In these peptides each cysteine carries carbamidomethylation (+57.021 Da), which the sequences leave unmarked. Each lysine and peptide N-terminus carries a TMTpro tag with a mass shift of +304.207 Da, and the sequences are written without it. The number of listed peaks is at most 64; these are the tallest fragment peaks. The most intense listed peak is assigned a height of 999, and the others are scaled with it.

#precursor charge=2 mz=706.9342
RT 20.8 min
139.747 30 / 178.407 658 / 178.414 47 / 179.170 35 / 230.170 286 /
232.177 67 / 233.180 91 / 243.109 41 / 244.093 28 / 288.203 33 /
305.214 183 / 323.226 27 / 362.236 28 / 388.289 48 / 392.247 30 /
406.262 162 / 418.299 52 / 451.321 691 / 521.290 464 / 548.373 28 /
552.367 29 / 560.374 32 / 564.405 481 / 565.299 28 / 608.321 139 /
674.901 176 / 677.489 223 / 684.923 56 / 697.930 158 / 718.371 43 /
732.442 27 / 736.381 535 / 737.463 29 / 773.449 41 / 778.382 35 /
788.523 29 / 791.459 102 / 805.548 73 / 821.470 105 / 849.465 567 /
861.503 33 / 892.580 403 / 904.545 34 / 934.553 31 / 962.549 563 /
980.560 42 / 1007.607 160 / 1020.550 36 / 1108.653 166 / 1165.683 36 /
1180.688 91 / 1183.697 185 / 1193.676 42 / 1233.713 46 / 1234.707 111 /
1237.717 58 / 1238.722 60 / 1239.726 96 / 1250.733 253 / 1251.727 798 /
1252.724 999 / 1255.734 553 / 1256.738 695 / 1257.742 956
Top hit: TDSQILK (confidence 50%); else TDSQLLK (confidence 50%)
Mass alone cannot separate the I and L versions.
Annotated peaks, assuming the first:
305.214	whole tag
406.262	b(1)
451.321	y(1)
521.290	b(2)
564.405	y(2)
608.321	b(3)
677.489	y(3)
697.930	precursor-H2O++
718.371	b(4)-H2O
736.381	b(4)
788.523	y(4)-NH3
805.548	y(4)
821.470	a(5)
849.465	b(5)
892.580	y(5)
934.553	a(6)
962.549	b(6)
1007.607	y(6)

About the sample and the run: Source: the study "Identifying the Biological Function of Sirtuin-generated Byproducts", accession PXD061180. Source species: Homo sapiens. Recorded for this sample: strain: HCT116; material: cell lysate; extract: soluble fraction after 48-58 °C heat gradient; multiplexed treatments: water control, O-acetyl-ADP-ribose, ADP-ribose, nicotinamide, NAD, AMP (1 mM each). Proteolytic enzyme: trypsin. Tandem mass spectra were obtained on Orbitrap Fusion Lumos by means of HCD fragmentation.